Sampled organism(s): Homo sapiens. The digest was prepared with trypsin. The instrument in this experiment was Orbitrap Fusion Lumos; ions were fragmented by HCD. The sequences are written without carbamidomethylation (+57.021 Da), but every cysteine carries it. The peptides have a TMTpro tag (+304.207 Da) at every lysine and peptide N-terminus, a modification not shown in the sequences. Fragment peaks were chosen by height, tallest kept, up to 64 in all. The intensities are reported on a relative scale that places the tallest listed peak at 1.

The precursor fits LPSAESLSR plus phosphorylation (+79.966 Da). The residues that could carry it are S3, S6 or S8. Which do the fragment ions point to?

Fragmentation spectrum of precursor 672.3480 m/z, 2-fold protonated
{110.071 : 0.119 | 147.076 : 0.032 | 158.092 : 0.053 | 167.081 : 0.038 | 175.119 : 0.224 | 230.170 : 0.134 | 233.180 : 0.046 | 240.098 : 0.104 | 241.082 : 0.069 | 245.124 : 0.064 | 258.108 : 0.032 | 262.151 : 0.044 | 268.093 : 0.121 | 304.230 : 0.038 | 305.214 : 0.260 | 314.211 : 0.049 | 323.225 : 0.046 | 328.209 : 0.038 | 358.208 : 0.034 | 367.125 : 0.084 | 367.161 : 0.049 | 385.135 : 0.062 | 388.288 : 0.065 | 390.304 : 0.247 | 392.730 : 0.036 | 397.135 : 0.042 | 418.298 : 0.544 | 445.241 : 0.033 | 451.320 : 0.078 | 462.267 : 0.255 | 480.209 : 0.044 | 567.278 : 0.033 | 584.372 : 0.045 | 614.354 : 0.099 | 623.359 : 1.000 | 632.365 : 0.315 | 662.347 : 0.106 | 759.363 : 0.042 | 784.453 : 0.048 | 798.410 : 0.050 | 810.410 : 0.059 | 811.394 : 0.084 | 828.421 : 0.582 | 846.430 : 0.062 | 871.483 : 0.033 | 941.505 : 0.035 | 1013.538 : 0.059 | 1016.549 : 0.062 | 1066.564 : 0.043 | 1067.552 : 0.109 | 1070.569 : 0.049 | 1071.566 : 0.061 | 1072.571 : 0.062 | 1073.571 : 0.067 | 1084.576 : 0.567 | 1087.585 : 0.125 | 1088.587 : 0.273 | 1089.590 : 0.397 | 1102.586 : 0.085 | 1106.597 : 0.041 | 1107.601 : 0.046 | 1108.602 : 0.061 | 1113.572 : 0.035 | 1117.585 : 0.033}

The ions y4 at 462.267 and y6 at 662.347 fit S3 and not S6. Take y2 at 262.151, y4 at 462.267 and y6 at 662.347: this evidence fits S3 and not S8. The position is S3, as in LPS[+79.9663]AESLSR.

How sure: very high
Peaks accounted for: y1-NH3 at 158.09 | y1 at 175.12 | y2-NH3 at 245.12 | y2 at 262.15 | tag ion at 305.21 | y3-NH3 at 358.21 | a1 at 390.30 | b1 at 418.30 | y4-NH3 at 445.24 | y4 at 462.27 | b3-H3PO4 at 584.37 | precursor-H3PO4(2+) at 623.36 | y6 at 662.35 | b5-H3PO4 at 784.45 | y8-H3PO4 at 828.42 | b6-H3PO4 at 871.48